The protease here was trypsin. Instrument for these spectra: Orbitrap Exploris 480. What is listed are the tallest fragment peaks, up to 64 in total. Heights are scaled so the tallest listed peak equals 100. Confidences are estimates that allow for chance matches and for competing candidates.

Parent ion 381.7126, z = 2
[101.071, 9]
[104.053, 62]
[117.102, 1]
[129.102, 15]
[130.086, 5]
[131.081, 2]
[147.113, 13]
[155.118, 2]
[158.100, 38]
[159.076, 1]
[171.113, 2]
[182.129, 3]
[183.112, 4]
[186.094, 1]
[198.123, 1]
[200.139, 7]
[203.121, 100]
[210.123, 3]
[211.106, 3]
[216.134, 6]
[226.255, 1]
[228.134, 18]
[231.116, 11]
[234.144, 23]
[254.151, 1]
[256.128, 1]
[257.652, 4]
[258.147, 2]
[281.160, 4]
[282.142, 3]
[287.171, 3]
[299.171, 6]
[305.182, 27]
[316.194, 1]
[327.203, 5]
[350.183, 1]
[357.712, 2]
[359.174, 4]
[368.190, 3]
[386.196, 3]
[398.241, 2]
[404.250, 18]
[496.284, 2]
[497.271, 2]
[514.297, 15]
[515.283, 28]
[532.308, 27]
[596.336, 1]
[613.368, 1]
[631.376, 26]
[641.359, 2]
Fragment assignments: 147.113 y1, 234.144 y2, 305.182 y3, 404.250 y4, 532.308 y5, 631.376 y6, 316.194 y6²⁺, 231.116 b2, 359.174 b3, 129.102 y1-H2O, 130.086 y1-NH3, 216.134 y2-H2O, 287.171 y3-H2O, 514.297 y5-H2O, 515.283 y5-NH3, 257.652 y5-H2O²⁺, 258.147 y5-NH3²⁺, 613.368 y6-H2O, 203.121 a2, 131.081 int AS-CO, 159.076 int AS, 171.113 int VA, 200.139 int VQ-CO, 228.134 int VQ, 299.171 int QVA, 327.203 int VQV, 398.241 int VQVA, 101.071 immonium Q, 104.053 immonium M
Likeliest peptide: MVQVASK
Estimated probability: 0.99
Modifications: none
Theoretical neutral mass: 761.4106 Da
Explained intensity: 84%
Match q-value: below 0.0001
Neutral mass: 761.411 Da
Residues the ladder does not order: none